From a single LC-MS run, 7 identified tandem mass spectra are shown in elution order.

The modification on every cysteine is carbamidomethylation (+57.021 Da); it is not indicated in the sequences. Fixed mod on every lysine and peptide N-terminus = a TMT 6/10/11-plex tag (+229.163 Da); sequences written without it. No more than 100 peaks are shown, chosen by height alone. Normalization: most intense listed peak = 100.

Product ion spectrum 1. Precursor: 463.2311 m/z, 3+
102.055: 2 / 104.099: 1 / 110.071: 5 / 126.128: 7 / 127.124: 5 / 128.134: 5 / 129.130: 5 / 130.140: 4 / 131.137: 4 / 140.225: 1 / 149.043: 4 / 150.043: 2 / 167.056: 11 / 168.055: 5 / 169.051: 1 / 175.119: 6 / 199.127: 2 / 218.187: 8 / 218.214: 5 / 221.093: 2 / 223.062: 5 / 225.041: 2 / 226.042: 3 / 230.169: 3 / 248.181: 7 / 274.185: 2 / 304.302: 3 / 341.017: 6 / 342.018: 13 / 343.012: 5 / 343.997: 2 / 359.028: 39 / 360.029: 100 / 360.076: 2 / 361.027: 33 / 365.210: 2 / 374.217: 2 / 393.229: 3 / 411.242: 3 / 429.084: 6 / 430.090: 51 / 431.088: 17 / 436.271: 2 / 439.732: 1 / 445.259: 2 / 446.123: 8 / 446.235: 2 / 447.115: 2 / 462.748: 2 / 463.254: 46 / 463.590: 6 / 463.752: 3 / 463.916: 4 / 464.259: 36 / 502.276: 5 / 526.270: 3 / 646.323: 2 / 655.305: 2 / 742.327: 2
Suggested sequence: SGAGSGSEDHVR - 0.90
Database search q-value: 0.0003 | Precursor neutral mass: 1386.671 Da | Stretches of unproven order: S1-G2, S5-G6
Fragment ions:
  175.119 y1
  274.185 y2
  411.242 y3
  526.270 y4
  655.305 y5
  742.327 y6
  374.217 b2
  445.259 b3
  502.276 b4
  646.323 b6
  393.229 y3-H2O
  102.055 imm E
  110.071 imm H
  230.169 cleaved tag
  126.128 reporter ion
  127.124 reporter ion
  128.134 reporter ion
  129.130 reporter ion
  130.140 reporter ion
  131.137 reporter ion

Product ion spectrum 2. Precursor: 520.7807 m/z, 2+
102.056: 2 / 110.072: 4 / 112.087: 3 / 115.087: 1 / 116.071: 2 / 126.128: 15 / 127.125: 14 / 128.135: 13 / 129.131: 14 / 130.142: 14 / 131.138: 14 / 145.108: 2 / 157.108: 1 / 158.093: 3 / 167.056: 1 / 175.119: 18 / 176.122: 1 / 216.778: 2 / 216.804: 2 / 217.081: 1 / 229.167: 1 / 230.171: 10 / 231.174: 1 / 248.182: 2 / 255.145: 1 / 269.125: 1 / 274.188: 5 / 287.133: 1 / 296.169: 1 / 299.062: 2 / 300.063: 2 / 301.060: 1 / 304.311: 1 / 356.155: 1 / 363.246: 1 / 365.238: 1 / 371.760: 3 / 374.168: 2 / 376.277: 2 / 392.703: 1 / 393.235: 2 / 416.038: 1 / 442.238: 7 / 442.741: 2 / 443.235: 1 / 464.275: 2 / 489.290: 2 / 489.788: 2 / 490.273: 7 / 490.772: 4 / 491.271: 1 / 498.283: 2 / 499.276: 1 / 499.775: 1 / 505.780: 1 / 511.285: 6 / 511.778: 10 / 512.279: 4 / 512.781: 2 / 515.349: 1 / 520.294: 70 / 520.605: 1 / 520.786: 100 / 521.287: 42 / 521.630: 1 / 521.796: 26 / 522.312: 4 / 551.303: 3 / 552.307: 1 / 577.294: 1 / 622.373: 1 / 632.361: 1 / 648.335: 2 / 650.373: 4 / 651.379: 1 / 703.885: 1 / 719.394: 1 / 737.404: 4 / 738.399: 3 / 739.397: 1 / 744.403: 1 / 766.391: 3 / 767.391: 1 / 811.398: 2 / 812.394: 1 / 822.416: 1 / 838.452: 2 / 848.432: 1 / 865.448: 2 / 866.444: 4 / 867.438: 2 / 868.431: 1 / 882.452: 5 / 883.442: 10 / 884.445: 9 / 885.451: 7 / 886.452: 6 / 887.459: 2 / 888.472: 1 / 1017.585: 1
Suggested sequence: YASVSER - 0.90
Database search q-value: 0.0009 | Precursor neutral mass: 1039.547 Da | Stretches of unproven order: none
Fragment ions:
  175.119 y1
  577.294 y5
  648.335 y6
  393.235 b1
  464.275 b2
  551.303 b3
  650.373 b4
  737.404 b5
  866.444 b6
  157.108 y1-H2O
  158.093 y1-NH3
  287.133 y2-NH3
  374.168 y3-NH3
  632.361 b4-H2O
  719.394 b5-H2O
  848.432 b6-H2O
  365.238 a1
  622.373 a4
  838.452 a6
  511.778 p-H2O++
  520.786 p++
  102.056 imm E
  112.087 imm R-NH3
  230.171 cleaved tag
  126.128 reporter ion
  127.125 reporter ion
  128.135 reporter ion
  129.131 reporter ion
  130.142 reporter ion
  131.138 reporter ion
  176.122 y1 iso1
  231.174 cleaved tag iso1
  512.279 p-H2O++ iso1
  512.781 p-H2O++ iso2
  521.287 p++ iso1
  552.307 b3 iso1
  651.379 b4 iso1

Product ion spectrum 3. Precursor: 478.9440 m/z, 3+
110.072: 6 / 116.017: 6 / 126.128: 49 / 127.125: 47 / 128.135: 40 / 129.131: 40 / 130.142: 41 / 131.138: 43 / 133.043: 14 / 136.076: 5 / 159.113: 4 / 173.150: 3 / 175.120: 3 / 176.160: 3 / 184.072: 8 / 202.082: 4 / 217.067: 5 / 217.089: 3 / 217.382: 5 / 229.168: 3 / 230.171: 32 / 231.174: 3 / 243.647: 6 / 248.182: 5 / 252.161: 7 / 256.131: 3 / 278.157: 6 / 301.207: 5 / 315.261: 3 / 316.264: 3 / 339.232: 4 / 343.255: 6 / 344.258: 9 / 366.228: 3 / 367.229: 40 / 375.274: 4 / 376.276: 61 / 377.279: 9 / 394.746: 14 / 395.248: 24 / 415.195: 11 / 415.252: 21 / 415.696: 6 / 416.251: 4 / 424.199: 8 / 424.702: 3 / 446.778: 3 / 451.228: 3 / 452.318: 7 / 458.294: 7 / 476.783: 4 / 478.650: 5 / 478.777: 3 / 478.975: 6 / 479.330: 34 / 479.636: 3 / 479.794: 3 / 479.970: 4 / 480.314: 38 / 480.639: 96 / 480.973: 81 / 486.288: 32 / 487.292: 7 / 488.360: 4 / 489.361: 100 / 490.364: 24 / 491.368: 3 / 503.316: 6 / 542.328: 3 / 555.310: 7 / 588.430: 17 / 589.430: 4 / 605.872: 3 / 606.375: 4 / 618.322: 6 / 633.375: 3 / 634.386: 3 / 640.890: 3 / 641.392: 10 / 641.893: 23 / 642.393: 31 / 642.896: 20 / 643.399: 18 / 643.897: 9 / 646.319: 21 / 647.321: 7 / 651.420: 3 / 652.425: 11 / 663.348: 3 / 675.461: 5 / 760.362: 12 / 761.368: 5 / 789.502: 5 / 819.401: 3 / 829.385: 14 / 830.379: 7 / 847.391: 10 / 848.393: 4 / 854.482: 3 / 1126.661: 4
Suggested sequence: ANACNSVIK - 0.99
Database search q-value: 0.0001 | Precursor neutral mass: 1433.810 Da | Stretches of unproven order: none
Fragment ions:
  376.276 y1
  489.361 y2
  588.430 y3
  675.461 y4
  789.502 y5
  301.207 b1
  415.252 b2
  486.288 b3
  646.319 b4
  760.362 b5
  847.391 b6
  829.385 b6-H2O
  458.294 a3
  618.322 a4
  819.401 a6
  133.043 imm C(cam)
  230.171 cleaved tag
  126.128 reporter ion
  127.125 reporter ion
  128.135 reporter ion
  129.131 reporter ion
  130.142 reporter ion
  131.138 reporter ion
  231.174 cleaved tag iso1
  377.279 y1 iso1
  487.292 b3 iso1
  490.364 y2 iso1
  491.368 y2 iso2
  589.430 y3 iso1
  647.321 b4 iso1
  761.368 b5 iso1
  848.393 b6 iso1

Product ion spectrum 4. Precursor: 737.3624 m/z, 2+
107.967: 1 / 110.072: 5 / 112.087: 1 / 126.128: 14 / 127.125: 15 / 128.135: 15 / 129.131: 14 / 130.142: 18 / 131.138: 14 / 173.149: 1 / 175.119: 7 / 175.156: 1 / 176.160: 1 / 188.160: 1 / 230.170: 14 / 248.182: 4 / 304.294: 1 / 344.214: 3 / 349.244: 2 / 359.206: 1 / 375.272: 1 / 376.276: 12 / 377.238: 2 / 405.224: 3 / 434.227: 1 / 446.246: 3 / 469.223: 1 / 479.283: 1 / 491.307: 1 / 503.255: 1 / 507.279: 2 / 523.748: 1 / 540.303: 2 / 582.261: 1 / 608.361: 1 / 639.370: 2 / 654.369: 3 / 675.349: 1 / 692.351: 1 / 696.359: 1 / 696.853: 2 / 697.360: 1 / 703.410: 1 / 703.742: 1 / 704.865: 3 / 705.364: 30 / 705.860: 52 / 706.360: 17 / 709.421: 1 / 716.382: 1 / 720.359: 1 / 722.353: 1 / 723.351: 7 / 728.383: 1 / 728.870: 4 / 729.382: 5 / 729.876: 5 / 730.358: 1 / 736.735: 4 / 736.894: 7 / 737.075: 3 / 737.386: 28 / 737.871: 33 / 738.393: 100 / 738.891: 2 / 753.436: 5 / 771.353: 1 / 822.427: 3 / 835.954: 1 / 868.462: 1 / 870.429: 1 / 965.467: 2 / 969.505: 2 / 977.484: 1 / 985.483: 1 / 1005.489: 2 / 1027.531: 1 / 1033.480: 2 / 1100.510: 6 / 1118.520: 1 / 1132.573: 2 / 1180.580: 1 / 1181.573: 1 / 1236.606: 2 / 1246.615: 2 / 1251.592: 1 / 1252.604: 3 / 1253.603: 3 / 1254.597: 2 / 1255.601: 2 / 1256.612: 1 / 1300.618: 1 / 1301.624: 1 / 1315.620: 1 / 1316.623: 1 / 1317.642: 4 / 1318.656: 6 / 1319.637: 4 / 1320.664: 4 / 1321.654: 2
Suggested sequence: FYVHNDM[Oxidation]FR - 0.90
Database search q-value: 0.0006 | Precursor neutral mass: 1472.710 Da | Stretches of unproven order: H4-D6, M7-F8
Fragment ions:
  175.119 y1
  469.223 y3
  377.238 b1
  540.303 b2
  639.370 b3
  1005.489 b6
  503.255 b6++
  405.224 y3-CH4SO
  771.353 y6-CH4SO
  1033.480 y8-CH4SO
  349.244 a1
  705.364 p-CH4SO++
  110.072 imm H
  112.087 imm R-NH3
  230.170 cleaved tag
  126.128 reporter ion
  127.125 reporter ion
  128.135 reporter ion
  129.131 reporter ion
  130.142 reporter ion
  131.138 reporter ion

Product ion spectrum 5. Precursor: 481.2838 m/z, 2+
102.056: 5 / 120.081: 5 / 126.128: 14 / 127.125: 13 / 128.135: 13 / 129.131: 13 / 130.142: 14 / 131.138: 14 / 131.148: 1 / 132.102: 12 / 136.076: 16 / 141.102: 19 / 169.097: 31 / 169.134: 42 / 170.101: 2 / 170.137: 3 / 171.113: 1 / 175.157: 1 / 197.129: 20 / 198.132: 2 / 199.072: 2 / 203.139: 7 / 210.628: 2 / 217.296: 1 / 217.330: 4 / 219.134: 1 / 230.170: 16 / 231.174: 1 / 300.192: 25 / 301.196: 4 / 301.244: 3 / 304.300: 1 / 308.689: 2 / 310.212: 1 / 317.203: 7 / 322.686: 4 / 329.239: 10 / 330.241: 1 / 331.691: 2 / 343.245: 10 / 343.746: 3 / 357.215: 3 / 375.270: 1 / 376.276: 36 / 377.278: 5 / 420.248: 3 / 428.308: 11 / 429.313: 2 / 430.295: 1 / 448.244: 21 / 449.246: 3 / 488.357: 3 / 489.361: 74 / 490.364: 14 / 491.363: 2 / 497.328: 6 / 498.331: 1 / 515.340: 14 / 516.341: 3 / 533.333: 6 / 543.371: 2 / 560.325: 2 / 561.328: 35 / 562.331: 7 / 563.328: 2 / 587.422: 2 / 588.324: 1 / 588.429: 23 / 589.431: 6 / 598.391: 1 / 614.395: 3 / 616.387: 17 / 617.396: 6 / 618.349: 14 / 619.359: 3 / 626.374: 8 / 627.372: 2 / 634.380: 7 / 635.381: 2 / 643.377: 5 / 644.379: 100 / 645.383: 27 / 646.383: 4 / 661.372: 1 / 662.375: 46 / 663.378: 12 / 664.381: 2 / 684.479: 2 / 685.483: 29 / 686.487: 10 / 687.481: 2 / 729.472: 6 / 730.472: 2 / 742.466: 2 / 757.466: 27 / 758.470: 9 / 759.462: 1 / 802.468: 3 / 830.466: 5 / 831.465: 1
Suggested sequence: SMLTPAL - 0.99
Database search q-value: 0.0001 | Precursor neutral mass: 960.553 Da | Stretches of unproven order: none
Fragment ions:
  132.102 y1
  203.139 y2
  300.192 y3
  317.203 b1
  448.244 b2
  561.328 b3
  662.375 b4
  830.466 b6
  420.248 a2
  533.333 a3
  634.380 a4
  802.468 a6
  230.170 cleaved tag
  126.128 reporter ion
  127.125 reporter ion
  128.135 reporter ion
  129.131 reporter ion
  130.142 reporter ion
  131.138 reporter ion
  131.148 reporter ion
  231.174 cleaved tag iso1
  301.196 y3 iso1
  449.246 b2 iso1
  562.331 b3 iso1
  635.381 a4 iso1
  663.378 b4 iso1
  664.381 b4 iso2
  831.465 b6 iso1

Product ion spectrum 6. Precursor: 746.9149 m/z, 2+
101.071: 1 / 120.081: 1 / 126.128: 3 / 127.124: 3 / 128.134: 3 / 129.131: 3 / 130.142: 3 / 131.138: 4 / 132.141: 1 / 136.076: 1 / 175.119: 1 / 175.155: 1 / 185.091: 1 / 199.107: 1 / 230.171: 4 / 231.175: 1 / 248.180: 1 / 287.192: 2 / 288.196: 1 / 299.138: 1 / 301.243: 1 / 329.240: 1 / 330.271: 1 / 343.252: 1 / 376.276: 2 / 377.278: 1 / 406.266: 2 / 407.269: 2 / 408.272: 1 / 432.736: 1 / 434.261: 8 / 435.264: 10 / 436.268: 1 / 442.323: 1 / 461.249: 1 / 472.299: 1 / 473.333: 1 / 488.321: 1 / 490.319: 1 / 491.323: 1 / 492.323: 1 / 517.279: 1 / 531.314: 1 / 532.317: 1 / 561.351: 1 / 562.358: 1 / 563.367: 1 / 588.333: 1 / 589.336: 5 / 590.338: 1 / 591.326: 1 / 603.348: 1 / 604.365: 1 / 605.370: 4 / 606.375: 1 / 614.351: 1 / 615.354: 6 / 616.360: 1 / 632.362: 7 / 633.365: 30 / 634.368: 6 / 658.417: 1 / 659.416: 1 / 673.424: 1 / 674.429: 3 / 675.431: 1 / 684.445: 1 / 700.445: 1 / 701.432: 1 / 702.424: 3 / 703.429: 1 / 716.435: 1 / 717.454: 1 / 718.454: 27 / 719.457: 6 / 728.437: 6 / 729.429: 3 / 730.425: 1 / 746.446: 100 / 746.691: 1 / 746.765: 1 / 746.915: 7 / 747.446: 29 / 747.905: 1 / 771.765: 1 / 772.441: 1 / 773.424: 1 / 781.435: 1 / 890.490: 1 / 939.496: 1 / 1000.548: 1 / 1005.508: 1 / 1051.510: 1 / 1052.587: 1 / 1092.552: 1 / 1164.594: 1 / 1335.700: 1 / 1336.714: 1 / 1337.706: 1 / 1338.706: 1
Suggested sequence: VLFGEDDSLLR - 0.90
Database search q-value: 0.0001 | Precursor neutral mass: 1491.815 Da | Stretches of unproven order: F3-D6
Fragment ions:
  175.119 y1
  488.321 y4
  603.348 y5
  1051.510 y9
  1164.594 y10
  329.240 b1
  442.323 b2
  890.490 b6
  1005.508 b7
  1092.552 b8
  301.243 a1
  746.915 p++
  120.081 imm F
  230.171 cleaved tag
  126.128 reporter ion
  127.124 reporter ion
  128.134 reporter ion
  129.131 reporter ion
  130.142 reporter ion
  131.138 reporter ion
  132.141 reporter ion iso1
  231.175 cleaved tag iso1

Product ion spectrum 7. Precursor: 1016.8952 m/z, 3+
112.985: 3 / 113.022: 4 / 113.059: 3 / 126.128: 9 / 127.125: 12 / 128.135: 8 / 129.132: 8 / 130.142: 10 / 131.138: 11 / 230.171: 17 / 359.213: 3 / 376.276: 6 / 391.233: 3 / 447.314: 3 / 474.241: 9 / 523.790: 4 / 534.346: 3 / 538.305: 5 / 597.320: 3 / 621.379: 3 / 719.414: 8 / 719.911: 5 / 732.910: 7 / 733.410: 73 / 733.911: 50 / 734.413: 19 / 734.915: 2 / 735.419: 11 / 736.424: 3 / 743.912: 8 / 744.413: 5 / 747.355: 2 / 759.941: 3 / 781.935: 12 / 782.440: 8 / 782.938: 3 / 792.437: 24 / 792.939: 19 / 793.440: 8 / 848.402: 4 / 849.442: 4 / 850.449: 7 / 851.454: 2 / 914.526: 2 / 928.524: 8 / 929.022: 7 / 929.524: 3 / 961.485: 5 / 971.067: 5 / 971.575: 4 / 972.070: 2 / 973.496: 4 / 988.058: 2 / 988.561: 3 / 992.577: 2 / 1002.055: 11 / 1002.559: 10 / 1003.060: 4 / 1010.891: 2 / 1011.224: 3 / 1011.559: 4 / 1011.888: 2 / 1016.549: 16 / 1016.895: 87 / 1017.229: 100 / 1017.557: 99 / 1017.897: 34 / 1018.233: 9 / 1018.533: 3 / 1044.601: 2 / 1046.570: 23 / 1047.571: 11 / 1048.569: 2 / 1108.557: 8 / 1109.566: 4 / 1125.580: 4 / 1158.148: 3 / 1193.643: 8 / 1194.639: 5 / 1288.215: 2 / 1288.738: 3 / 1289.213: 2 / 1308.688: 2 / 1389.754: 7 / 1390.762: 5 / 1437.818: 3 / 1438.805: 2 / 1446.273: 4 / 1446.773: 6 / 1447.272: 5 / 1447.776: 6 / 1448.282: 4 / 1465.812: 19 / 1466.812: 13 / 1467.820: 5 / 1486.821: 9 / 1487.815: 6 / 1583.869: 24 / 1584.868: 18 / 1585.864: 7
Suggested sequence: EDSWTLFKPPPVFPVDNSSAK - 0.99
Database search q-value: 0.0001 | Precursor neutral mass: 3047.664 Da | Stretches of unproven order: S3-W4, P11-V12, P14-V15, D16-N17
Fragment ions:
  376.276 y1
  447.314 y2
  534.346 y3
  621.379 y4
  850.449 y6
  1046.570 y8
  523.790 y8++
  1193.643 y9
  597.320 y9++
  1389.754 y11
  1486.821 y12
  743.912 y12++
  1583.869 y13
  792.437 y13++
  971.067 y14++
  1044.601 y15++
  1288.215 y19++
  359.213 b1
  474.241 b2
  747.355 b4
  848.402 b5
  961.485 b6
  1108.557 b7
  1465.812 b8
  733.410 b8++
  781.935 b9++
  928.524 b12++
  1002.055 b13++
  1437.818 a8
  1010.891 p-H2O+++
  1016.895 p+++
  391.233 PPPV internal
  538.305 PPPVF internal
  230.171 cleaved tag
  126.128 reporter ion
  127.125 reporter ion
  128.135 reporter ion
  129.132 reporter ion
  130.142 reporter ion
  131.138 reporter ion
  733.911 b8++ iso1
  734.413 b8++ iso2
  734.915 b8++ iso3
  744.413 y12++ iso1
  782.440 b9++ iso1
  782.938 b9++ iso2
  792.939 y13++ iso1
  793.440 y13++ iso2
  851.454 y6 iso1
  929.022 b12++ iso1
  929.524 b12++ iso2
  971.575 y14++ iso1
  972.070 y14++ iso2
  1002.559 b13++ iso1
  1003.060 b13++ iso2
  1011.224 p-H2O+++ iso1
  1011.559 p-H2O+++ iso2
  1011.888 p-H2O+++ iso3
  1017.229 p+++ iso1
  1017.557 p+++ iso2
  1017.897 p+++ iso3
  1047.571 y8 iso1
  1048.569 y8 iso2
  1109.566 b7 iso1
  1194.639 y9 iso1
  1390.762 y11 iso1
  1466.812 b8 iso1
  1467.820 b8 iso2
  1487.815 y12 iso1
  1584.868 y13 iso1
  1585.864 y13 iso2

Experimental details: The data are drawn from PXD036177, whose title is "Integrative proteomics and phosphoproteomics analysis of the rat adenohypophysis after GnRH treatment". Sample from Rattus norvegicus. Conditions of this sample: material: adenohypophysis; multiplexed conditions: negative control and GnRH (gonadorelin) treated. The digesting enzyme was trypsin. The fragmentation method was HCD, and the measurements were made on Q Exactive HF.